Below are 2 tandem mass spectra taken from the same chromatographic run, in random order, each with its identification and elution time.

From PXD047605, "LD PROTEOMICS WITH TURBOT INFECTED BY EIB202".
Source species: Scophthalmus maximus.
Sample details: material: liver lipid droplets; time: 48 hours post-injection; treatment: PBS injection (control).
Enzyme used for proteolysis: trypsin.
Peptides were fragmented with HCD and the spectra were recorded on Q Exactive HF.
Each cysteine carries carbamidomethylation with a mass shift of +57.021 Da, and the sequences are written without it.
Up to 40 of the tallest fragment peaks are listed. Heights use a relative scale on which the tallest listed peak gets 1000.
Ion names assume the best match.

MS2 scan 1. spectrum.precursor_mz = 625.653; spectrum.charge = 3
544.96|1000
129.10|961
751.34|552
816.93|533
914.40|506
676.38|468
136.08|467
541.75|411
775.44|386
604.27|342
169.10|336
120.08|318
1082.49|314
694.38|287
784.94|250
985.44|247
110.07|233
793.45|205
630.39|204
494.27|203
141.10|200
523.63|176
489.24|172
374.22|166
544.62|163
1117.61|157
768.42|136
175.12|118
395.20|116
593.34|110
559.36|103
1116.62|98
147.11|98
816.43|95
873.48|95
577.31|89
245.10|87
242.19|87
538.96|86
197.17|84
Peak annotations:
- y1, 175.12
- y3, 374.22
- y4, 489.24
- y5, 604.27
- y6, 751.34
- y7, 914.40
- y8, 985.44
- y9, 1082.49
- y9++, 541.75
- b4, 395.20
- b5, 494.27
- b6, 593.34
- b7, 694.38
- b8, 793.45
- b2-H2O, 169.10
- b7-H2O, 676.38
- b8-H2O, 775.44
- imm. H, 110.07
- imm. F, 120.08
- imm. Y, 136.08
Top candidate: VSHAVVTVPAYFN[Deamidated]DAQR [firm]
Elution time: 38.0 minutes

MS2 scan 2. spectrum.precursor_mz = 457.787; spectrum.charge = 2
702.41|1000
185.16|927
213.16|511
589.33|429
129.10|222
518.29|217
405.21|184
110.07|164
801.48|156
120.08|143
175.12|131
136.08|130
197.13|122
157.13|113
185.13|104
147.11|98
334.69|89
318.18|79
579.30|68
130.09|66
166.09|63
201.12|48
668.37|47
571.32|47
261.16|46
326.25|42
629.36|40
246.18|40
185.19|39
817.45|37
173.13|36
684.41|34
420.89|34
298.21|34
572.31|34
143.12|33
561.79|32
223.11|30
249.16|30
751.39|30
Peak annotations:
- y1, 147.11
- y2, 261.16
- y3, 318.18
- y4, 405.21
- y5, 518.29
- y6, 589.33
- y7, 702.41
- y8, 801.48
- b2, 213.16
- b3, 326.25
- y1-H2O, 129.10
- y1-NH3, 130.09
- y6-H2O, 571.32
- y6-NH3, 572.31
- y7-H2O, 684.41
- a2, 185.16
- internal LS-CO, 173.13
- internal LS, 201.12
- internal IAL, 298.21
Top candidate: IVIALSGNK [firm]
Elution time: 26.7 minutes